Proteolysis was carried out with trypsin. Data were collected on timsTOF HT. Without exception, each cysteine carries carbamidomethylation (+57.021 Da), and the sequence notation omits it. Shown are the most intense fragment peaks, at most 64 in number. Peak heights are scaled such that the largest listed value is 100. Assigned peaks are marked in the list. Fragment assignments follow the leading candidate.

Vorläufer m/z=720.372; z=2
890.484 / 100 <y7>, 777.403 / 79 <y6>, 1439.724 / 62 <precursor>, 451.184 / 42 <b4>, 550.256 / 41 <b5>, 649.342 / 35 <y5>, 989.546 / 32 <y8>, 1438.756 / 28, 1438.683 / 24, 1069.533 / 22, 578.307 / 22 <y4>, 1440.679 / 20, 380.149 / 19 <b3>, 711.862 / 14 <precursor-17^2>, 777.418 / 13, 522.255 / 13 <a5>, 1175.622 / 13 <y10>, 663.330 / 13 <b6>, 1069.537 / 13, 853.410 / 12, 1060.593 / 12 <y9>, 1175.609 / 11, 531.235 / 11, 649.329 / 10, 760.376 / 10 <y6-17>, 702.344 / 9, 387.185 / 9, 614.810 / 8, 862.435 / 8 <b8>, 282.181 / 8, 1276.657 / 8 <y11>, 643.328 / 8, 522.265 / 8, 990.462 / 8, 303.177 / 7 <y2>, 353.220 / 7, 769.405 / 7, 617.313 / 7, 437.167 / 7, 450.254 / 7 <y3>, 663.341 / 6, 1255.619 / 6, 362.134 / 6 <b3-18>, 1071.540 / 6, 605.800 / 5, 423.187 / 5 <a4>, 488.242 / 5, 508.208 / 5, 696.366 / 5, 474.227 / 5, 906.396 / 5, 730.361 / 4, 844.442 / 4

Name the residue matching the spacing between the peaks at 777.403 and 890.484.
Observed 113.081, residue mass 113.084, matched to leucine or isoleucine (L/I).

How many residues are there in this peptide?
It contains 12 residues.

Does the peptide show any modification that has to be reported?
None.

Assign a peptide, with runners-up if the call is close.
YTDAVIQAQFQR (confident)